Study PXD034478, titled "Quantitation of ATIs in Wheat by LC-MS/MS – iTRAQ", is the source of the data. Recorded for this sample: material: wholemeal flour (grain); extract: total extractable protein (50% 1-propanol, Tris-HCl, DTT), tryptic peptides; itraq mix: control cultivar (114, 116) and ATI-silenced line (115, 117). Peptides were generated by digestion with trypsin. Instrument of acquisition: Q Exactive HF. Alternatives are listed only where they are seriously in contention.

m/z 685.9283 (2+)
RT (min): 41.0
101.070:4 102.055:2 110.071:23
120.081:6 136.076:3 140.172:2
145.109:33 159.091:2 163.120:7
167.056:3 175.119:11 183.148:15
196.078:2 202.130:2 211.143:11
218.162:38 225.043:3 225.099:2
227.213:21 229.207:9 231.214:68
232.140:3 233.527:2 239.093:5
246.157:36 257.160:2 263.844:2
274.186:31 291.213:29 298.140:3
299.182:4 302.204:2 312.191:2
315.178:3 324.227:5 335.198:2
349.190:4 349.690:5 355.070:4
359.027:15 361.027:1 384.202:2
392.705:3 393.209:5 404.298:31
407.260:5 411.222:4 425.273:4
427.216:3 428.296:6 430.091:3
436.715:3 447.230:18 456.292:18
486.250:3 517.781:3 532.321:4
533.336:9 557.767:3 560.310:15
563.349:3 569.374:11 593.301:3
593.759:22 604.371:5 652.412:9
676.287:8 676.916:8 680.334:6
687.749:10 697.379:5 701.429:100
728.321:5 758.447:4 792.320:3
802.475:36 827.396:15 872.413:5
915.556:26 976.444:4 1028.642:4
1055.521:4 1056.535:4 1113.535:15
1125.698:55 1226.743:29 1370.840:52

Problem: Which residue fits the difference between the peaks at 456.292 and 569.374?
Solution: The gap comes to 113.082. The residue that fits is leucine or isoleucine (L/I), residue mass 113.084.

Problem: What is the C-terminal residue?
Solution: Lysine (K)

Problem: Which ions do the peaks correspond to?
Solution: 291.213 y1, 404.298 y2, 533.336 y3, 604.371 y4, 701.429 y5, 802.475 y6, 915.556 y7, 1028.642 y8, 1125.698 y9, 563.349 y9^2+, 246.157 b1, 456.292 b3, 569.374 b4, 274.186 y1-17, 652.412 b5-18, 218.162 a1, 428.296 a3, 676.916 parent-18^2+, 1370.840 parent, 183.148 int(PI-28), 211.143 int(PI), 298.140 int(PAE), 312.191 int(LTP), 324.227 int(PIL), 411.222 int(PAEL), 425.273 int(PILT), 102.055 E immonium, 145.109 intact tag

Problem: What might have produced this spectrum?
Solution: [iTRAQ4plex]-TPILTPAELK[iTRAQ4plex]
Est. probability: 99%
Probably mixed in: [iTRAQ4plex]-SSQLHSSQNIFSGFDVR, 3+, precursor 685.01. Ions: 175.119 y1, 447.230 b3, 560.310 b4, 593.301 y5, 680.334 y6, 827.396 y7, 1113.535 b9